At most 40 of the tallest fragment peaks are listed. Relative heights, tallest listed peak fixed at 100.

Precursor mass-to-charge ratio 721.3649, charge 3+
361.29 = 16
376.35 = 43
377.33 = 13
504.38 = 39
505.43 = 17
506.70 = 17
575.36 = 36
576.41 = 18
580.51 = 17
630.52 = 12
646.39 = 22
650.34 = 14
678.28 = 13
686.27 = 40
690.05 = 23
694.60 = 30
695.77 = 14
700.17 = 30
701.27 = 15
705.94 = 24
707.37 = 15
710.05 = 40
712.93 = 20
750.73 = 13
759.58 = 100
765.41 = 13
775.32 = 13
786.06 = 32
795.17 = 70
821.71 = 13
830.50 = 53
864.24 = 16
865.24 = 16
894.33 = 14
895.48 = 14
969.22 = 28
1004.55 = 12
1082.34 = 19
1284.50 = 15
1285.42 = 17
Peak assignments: 376.35 (y1+), 504.38 (y2+), 575.36 (y3+), 694.60 (b10++), 646.39 (y4+), 505.43 (y2+ iso1), 506.70 (b7++), 864.24 (b6+), 894.33 (b14++), 377.33 (y1+ iso1), 775.32 (y5+), 630.52 (b9++), 1004.55 (y7+)
Call: [+229.1629]-GC[+57.0215]AFAQFM[+15.9949]TQEAAQK[+229.1629] [99%]
PTMs: a TMT 6/10/11-plex tag on the N-terminus, carbamidomethylation on C2, oxidation on M8 and a TMT 6/10/11-plex tag on K15
Chemical formula: C88[13C]8H150N22[15N]2O28S2
Calculated mass: 2161.0702 Da
Error: +1.2 ppm
Share of listed intensity explained: 29%
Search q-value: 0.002
Neutral mass: 2161.073 Da
Order taken from the database: G1-Q6

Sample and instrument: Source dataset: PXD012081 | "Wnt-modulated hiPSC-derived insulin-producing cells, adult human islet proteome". The material is from Homo sapiens. Sample conditions: run type: fraction series; material: hiPSC-derived pancreatic endocrine cells and adult pancreatic islets (mixed in TMT pool); extract: basic pH reversed-phase peptide fraction. Proteolytic enzyme: trypsin. Fragmentation was carried out by CID, with Orbitrap Fusion as the instrument. Fragment m/z values are accurate only to about 0.5.